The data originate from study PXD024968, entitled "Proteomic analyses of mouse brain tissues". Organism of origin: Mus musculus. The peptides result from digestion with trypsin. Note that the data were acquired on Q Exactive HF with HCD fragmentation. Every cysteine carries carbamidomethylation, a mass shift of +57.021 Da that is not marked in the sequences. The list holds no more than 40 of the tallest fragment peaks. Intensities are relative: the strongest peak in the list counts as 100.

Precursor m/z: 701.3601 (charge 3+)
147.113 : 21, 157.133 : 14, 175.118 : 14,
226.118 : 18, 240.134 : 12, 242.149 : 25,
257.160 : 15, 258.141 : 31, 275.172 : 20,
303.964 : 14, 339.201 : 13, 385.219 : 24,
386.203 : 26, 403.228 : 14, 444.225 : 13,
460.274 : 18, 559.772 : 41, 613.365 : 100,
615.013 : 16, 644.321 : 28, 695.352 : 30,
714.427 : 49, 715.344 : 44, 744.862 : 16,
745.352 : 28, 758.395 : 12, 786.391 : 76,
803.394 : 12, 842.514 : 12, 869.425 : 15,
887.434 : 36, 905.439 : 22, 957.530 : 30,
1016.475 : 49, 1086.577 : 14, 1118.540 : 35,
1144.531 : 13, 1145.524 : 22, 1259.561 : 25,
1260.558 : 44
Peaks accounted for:
613.365  y5
786.391  b7
1016.475  b9
714.427  y6
1260.558  b11
715.344  b6
887.434  b8
258.141  y2-NH3
957.530  y8
695.352  precursor-H2O+++
644.321  b5
745.352  b13++
386.203  y3-NH3
242.149  internal LQ
385.219  b3
905.439  b16-H2O++
1145.524  b10
147.113  y1
275.172  y2
257.160  y2-H2O
869.425  b8-H2O
1086.577  y9
403.228  y3
339.201  internal PLQ
444.225  b8++
842.514  y7
758.395  a7
Shortlist:
1. IRDQMAATEQ[+0.9840]DKTPLQQK | toss-up
2. IRDQMAATEQDKTPLQQK picked at isotope +1 | long shot
Neutral mass: 2101.058 Da